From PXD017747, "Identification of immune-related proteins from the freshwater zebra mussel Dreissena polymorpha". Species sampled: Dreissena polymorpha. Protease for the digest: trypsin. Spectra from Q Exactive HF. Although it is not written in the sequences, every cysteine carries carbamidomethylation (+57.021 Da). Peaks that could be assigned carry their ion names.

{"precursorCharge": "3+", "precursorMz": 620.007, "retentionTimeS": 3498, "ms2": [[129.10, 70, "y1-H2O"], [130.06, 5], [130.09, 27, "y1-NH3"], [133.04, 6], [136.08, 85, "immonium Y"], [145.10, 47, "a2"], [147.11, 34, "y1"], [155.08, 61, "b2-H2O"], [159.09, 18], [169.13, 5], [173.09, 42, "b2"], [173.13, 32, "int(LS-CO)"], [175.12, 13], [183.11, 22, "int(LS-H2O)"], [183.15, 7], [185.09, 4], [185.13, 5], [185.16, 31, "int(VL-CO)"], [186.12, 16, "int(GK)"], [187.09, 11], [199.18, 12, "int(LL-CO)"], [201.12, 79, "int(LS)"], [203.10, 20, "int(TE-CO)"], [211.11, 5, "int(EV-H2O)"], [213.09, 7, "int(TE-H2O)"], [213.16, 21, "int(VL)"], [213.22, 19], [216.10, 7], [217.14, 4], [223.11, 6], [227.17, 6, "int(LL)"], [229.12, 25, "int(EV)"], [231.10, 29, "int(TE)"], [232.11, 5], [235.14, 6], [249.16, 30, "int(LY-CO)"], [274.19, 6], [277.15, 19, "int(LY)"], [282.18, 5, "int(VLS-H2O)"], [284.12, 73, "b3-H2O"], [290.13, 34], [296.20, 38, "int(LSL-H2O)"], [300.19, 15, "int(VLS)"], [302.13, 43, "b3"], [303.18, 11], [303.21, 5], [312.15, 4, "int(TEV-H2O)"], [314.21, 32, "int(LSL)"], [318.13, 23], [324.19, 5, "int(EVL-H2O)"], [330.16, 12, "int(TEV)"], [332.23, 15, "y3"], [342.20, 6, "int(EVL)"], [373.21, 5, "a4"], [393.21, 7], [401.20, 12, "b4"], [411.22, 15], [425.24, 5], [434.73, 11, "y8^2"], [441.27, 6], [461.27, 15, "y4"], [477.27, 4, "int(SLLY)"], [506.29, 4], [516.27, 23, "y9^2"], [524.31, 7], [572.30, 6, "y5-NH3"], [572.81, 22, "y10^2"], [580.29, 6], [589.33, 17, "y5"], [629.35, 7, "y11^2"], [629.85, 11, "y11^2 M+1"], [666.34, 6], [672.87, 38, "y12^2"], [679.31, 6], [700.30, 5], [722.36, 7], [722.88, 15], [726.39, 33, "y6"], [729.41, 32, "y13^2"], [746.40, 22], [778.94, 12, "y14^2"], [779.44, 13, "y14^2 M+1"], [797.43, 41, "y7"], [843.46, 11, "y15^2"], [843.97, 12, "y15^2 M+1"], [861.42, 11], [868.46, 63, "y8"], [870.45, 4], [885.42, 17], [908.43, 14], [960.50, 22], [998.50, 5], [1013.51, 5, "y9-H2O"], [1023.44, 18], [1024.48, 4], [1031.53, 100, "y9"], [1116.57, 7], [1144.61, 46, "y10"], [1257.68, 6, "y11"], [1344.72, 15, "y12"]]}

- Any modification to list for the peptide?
  No, there is none to report.

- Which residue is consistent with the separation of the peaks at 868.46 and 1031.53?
  The interval measures 163.07 and matches tyrosine (Y), residue mass 163.06.

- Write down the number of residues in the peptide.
  17 residues in total.

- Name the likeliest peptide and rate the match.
  ATEVLSLLYAAHQEGKK (prob. 0.99)

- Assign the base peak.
  m/z 1031.53 is due to y9, that is, the last 9 residues (YAAHQEGKK), charge 1+.